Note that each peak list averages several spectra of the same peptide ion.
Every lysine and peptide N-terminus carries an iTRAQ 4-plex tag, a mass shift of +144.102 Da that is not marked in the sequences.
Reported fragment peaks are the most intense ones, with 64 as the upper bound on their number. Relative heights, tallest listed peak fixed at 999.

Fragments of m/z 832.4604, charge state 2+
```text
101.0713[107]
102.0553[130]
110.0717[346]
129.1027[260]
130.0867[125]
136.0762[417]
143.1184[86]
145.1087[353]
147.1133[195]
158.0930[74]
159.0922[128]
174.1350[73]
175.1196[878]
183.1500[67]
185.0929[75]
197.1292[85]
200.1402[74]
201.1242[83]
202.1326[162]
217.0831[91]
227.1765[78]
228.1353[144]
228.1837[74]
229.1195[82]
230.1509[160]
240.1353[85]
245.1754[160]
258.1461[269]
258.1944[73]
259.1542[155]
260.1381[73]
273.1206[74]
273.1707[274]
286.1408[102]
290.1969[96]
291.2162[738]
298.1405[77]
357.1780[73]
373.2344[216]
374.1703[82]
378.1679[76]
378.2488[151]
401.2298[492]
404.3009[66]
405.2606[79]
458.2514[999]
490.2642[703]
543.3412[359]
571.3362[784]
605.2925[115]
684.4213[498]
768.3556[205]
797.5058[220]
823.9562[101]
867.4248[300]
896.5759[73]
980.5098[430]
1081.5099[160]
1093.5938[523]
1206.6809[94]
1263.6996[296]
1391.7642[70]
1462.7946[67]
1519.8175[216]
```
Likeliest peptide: GAQGIIIVYDVTDR (99%)
PTMs: only the fixed ones; Chemical formula: C71[13C]3H122N19[15N]O23; Backbone bonds with an ion: 11 of 13; Residues the ladder does not order: V11-D13
Assignments: 175.1196: y1+, 490.2642: y4+, 605.2925: y5+, 768.3556: y6+, 867.4248: y7+, 980.5098: y8+, 1093.5938: y9+, 1206.6809: y10+, 1263.6996: y11+, 1391.7642: y12+, 1462.7946: y13+, 202.1326: b1+, 273.1707: b2+, 401.2298: b3+, 458.2514: b4+, 571.3362: b5+, 684.4213: b6+, 797.5058: b7+, 896.5759: b8+, 158.0930: y1-NH3+, 273.1206: y2-NH3+, 374.1703: y3-NH3+, 174.1350: a1+, 245.1754: a2+, 373.2344: a3+, 543.3412: a5+, 823.9562: precursor-NH3++, 201.1242: internal-VT, 217.0831: internal-TD, 227.1765: internal-II, 378.1679: internal-VYD, 101.0713: immonium Q, 136.0762: immonium Y, 145.1087: cleaved tag

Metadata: The sample is from Plasmodium falciparum. Fragmented using HCD.